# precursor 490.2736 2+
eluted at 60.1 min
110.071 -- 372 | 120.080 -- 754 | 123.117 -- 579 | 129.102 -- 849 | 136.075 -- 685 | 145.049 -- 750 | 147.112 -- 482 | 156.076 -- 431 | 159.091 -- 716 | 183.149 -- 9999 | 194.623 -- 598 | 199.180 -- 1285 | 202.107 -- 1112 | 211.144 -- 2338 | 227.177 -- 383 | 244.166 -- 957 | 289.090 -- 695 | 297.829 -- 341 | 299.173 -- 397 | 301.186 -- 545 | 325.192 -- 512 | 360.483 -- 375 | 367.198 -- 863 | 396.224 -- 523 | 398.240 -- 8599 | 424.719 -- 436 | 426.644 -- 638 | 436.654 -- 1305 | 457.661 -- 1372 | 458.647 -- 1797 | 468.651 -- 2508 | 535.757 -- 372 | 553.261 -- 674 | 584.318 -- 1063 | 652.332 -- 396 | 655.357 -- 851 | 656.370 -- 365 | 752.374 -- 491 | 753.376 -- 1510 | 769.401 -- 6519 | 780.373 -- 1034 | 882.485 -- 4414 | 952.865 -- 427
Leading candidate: PLNAWPGPK
Match confidence: confident
Other possibilities: -
Monoisotopic mass: 978.5287 Da
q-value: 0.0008
Precursor neutral mass: 978.533 Da
Stretches of unproven order: none
Assignments:
  183.149 a2
  398.240 y4
  769.401 y7
  882.485 y8
  211.144 b2
  584.318 y5
  244.166 y2
  655.357 y6
  129.102 y1-H2O
  159.091 imm(W)
  301.186 y3
  396.224 b4
  752.374 y7-NH3
  147.112 y1
  299.173 int LNA

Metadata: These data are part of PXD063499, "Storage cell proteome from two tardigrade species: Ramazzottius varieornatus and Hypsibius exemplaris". Species in the dataset: Ramazzottius varieornatus and Hypsibius exemplaris. Experimental condition: material: storage cells; treatment: starved 48 h. Digested with trypsin. MS/MS on Orbitrap Exploris 480, fragmentation by HCD.